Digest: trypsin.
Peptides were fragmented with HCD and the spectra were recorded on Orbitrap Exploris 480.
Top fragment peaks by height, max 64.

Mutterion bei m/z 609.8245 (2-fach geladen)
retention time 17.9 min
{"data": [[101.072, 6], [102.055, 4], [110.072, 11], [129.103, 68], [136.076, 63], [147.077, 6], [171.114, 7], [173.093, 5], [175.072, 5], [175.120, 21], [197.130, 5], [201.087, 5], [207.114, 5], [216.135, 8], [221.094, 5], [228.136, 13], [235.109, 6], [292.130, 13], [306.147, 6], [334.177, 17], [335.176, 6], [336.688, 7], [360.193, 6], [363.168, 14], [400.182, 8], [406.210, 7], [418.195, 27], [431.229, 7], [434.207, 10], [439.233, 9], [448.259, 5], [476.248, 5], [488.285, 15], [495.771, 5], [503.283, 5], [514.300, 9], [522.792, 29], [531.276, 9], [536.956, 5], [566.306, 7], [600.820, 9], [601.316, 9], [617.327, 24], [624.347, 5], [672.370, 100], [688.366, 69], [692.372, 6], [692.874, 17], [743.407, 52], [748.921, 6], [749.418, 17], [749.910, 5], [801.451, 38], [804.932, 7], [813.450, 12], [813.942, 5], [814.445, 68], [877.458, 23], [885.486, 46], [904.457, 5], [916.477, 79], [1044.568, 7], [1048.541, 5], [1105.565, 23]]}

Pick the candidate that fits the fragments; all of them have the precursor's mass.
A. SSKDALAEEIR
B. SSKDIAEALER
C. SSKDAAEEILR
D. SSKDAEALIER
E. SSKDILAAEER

Candidate B. Matches (b and y ions) = 9 for A, 12 for B, 8 for C, 8 for D and 10 for E.

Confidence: 99%
Peak labels:
916.477  y(8)
688.366  y(6)
801.451  y(7)
522.792  y(9)(2+)
418.195  b(4)
617.327  y(5)
175.120  y(1)
488.285  y(4)
531.276  b(5)
601.316  prec-18(2+) iso1
600.820  prec-18(2+)
400.182  b(4)-18
566.306  y(10)(2+)
1044.568  y(9)
147.077  a(2)
503.283  a(5)
175.072  b(2)
102.055  Imm-E